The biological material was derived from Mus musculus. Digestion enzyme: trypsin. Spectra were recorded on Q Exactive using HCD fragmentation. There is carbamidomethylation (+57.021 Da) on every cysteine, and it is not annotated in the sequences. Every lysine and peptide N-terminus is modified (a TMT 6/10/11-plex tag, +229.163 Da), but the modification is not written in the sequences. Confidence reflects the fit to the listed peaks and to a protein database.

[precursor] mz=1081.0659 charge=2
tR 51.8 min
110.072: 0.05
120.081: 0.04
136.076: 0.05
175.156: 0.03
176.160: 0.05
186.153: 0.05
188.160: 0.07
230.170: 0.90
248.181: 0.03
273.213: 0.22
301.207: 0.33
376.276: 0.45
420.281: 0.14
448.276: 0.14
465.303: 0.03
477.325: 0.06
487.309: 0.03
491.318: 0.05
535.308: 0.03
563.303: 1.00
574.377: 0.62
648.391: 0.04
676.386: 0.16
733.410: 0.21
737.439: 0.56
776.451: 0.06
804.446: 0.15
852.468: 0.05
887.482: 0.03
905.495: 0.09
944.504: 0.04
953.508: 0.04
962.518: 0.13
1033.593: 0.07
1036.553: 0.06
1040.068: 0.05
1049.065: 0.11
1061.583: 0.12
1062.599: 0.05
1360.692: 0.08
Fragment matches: [(376.28, "y1 +K"), (477.33, "y2 +T"), (574.38, "y3 +P"), (737.44, "y4 +Y"), (852.47, "y5 +D"), (953.51, "y6 +T"), (301.21, "b1 +A"), (448.28, "b2 +F"), (563.30, "b3 +D"), (676.39, "b4 +L"), (733.41, "b5 +G"), (804.45, "b6 +A"), (905.50, "b7 +T"), (962.52, "b8 +G"), (1061.58, "b9 +V"), (1036.55, "y7-CH4SO"), (887.48, "b7-H2O"), (944.50, "b8-H2O"), (1360.69, "b12-CH4SO"), (273.21, "a1"), (420.28, "a2"), (535.31, "a3"), (648.39, "a4"), (776.45, "a6"), (1033.59, "a9"), (1049.07, "precursor-CH4SO++"), (120.08, "imm(F)"), (136.08, "imm(Y)"), (230.17, "cleaved tag")]
Ranking:
1. AFDLGATGVM[+15.9949]TDYPTK | confident
Modified residues: oxidation on M10; Calculated mass: 2160.1179 Da; Error: -0.3 ppm; Intensity explained: 92%; Bonds covered: 15 of 15; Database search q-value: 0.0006; Taxon: Mus musculus; Observed mass: 2160.117 Da; Residues whose order the peaks leave open: none